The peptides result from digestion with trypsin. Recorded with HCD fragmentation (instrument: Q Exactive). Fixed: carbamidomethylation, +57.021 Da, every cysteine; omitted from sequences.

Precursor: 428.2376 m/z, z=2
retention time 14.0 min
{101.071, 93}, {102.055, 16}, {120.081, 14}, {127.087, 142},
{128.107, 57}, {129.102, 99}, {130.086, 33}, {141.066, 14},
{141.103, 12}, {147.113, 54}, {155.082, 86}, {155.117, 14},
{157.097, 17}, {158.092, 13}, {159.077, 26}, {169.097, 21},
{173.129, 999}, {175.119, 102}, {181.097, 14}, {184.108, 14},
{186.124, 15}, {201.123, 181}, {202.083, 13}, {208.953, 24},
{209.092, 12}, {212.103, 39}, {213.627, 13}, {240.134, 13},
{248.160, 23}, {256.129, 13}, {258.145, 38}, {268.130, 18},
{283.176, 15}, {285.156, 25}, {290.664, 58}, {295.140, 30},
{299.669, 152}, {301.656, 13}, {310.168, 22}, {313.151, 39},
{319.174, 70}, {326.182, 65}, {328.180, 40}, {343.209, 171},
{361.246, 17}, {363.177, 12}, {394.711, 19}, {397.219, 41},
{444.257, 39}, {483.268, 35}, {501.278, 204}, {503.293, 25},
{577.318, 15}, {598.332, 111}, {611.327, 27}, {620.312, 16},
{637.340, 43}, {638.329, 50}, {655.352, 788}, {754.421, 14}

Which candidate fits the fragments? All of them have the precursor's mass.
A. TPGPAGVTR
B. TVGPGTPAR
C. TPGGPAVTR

B fits best. The b and y ion matches total 4 for A, 11 for B and 4 for C.

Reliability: near certain
Interpreted peaks:
| m/z | ion |
|---|---|
| 173.13 | a_2 |
| 655.35 | y_7 |
| 501.28 | y_5 |
| 201.12 | b_2 |
| 343.21 | y_3 |
| 299.67 | y_6²⁺ |
| 127.09 | internal-GP-CO |
| 598.33 | y_6 |
| 175.12 | y_1 |
| 129.10 | internal-VG-CO |
| 155.08 | internal-GP |
| 319.17 | y_7-H2O²⁺ |
| 326.18 | y_3-NH3 |
| 290.66 | y_6-H2O²⁺ |
| 638.33 | y_7-NH3 |
| 637.34 | y_7-H2O |
| 328.18 | y_7²⁺ |
| 444.26 | y_4 |
| 313.15 | internal-GPGT |
| 212.10 | internal-GPG |
| 258.15 | b_3 |
| 483.27 | y_5-H2O |
| 159.08 | internal-GT |
| 169.10 | internal-PA |
| 157.10 | internal-VG |
| 754.42 | y_8 |
| 141.07 | internal-GT-H2O |
| 240.13 | b_3-H2O |
| 213.63 | y_4-H2O²⁺ |
| 256.13 | internal-PGT |
| 158.09 | y_1-NH3 |
| 141.10 | internal-PA-CO |